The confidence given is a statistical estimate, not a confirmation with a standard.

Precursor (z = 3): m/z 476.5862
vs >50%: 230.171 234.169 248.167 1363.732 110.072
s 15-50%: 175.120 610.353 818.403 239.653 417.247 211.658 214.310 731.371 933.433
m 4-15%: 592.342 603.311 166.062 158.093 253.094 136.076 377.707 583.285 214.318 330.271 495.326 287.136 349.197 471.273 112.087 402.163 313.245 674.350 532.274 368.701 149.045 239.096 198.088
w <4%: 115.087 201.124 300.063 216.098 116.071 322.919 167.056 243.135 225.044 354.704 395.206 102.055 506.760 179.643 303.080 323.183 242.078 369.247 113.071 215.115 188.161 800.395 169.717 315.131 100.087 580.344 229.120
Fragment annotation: 175.120 -> y1; 417.247 -> y3; 532.274 -> y4; 603.311 -> y5; 674.350 -> y6; 731.371 -> y7; 818.403 -> y8; 933.433 -> y9; 495.326 -> b2; 248.167 -> b2++; 610.353 -> b3; 349.197 -> b4++; 377.707 -> b5++; 158.093 -> y1-NH3; 287.136 -> y2-NH3; 800.395 -> y8-H2O; 239.653 -> b2-NH3++; 592.342 -> b3-H2O; 368.701 -> b5-H2O++; 330.271 -> a1; 198.088 -> SGA-H2O internal; 201.124 -> DL-CO internal; 216.098 -> SGA internal; 229.120 -> DL internal; 243.135 -> LE internal; 253.094 -> HD internal; 315.131 -> GAAD internal; 102.055 -> E immonium; 110.072 -> H immonium; 112.087 -> R-NH3 immonium; 230.171 -> whole tag
Possible sequences:
- K[TMT6plex]HDSGAADLER | 70%
- [TMT6plex]-KHDSGAADLER | 30%
The site of the modification is ambiguous.
Taxon: Homo sapiens; Observed mass: 1426.737 Da

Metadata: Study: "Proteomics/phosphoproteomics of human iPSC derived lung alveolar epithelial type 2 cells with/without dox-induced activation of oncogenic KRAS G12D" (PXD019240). The material is from Homo sapiens. Sample details: strain: iPSC line with NKX2-1 GFP and SFTPC tdTomato reporters; material: iPSC-derived alveolar epithelial type 2 cells; genotype: doxycycline-inducible KRAS G12D in AAVS1; extract: whole proteome; tmt mix: doxycycline vs vehicle. Peptides were generated by digestion with trypsin. Instrument for these spectra: Q Exactive HF-X. Charge deconvolution was applied to those fragments whose charge was readable.